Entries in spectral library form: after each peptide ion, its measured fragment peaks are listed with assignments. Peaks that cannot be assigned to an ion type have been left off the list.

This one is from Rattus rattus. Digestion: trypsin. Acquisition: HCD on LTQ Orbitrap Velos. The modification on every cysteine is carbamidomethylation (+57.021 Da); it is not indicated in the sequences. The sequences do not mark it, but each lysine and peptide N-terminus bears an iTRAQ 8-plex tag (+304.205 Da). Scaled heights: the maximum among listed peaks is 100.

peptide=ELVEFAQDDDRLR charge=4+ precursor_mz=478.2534
101.071 3 imm Q
102.055 13 imm E
112.087 3 imm R-NH3
158.092 3 y1-NH3
175.119 24 y1
191.118 6 int FA-CO
200.102 4 int AQ
201.123 5 int VE-CO
219.112 3 int FA
222.656 15 y3(2+)
229.118 6 int VE
249.123 16 int EF-CO
259.108 3 int EF-H2O
277.118 4 int EF
280.169 22 y4(2+)
288.203 8 y2
305.209 5 cleaved tag
315.130 2 int AQD
337.682 15 y5(2+)
347.169 2 int FAQ
376.182 2 int VEF
386.681 2 y6-NH3(2+)
395.195 4 y6(2+)
406.256 6 a1
427.275 4 y3-NH3
434.252 100 b1
444.305 12 y3
450.221 2 y7-H2O(2+)
450.713 7 y7-NH3(2+)
459.225 7 y7(2+)
494.744 23 y8(2+)
519.342 11 a2
529.323 3 b2-H2O
541.318 2 y4-H2O
542.303 6 y4-NH3
547.336 56 b2
559.329 3 y4
559.761 2 y9-NH3(2+)
568.278 31 y9(2+)
623.793 14 y10-H2O(2+)
632.799 27 y10(2+)
646.404 9 b3
657.329 5 y5-NH3
682.335 5 y11(2+)
772.358 12 y6-NH3
775.447 4 b4
900.419 5 y7-NH3
971.458 5 y8-NH3
Probability: 99%